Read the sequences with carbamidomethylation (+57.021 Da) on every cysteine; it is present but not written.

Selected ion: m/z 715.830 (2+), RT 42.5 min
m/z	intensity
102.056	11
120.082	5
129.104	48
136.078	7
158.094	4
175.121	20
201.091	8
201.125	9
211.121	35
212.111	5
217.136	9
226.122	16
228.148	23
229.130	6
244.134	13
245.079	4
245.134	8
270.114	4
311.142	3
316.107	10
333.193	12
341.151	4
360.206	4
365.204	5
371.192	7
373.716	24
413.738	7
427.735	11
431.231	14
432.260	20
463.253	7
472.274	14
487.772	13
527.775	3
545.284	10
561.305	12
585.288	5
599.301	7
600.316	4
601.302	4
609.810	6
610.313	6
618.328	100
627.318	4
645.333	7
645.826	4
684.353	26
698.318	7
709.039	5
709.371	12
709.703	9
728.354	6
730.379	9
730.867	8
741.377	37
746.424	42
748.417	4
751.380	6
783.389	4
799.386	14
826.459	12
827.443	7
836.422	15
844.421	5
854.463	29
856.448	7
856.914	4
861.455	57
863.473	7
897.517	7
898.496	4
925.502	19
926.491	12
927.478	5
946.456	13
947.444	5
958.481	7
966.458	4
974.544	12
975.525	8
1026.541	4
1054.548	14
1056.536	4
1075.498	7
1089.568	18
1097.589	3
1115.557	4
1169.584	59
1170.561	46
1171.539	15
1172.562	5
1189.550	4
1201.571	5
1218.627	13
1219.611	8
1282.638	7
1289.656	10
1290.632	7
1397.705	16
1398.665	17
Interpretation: SGPNEFAEFYNR [very likely]
Theoretical neutral mass: 1429.6262 Da; Intensity explained: 9%; Cleavages seen: 7 of 11; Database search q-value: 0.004; Taxon: Homo sapiens; Observed mass: 1429.645 Da; Peptide ends: one end was not made by the enzyme; Order not fixed by the main ion series: S1-P3, F9-N11
Annotation:
immonium E	102.056
immonium F	120.082
immonium Y	136.078
y1-NH3	158.094
y1	175.121
y4	599.301
y5	728.354
y6	799.386
y7	946.456
y8	1075.498
y9-H2O	1171.539
y9	1189.550

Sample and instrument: The sample comes from Homo sapiens. Conditions of this sample: strain: HK-2; material: cells. Enzyme used for proteolysis: trypsin. MS2 spectra: HCD, acquired on Q Exactive.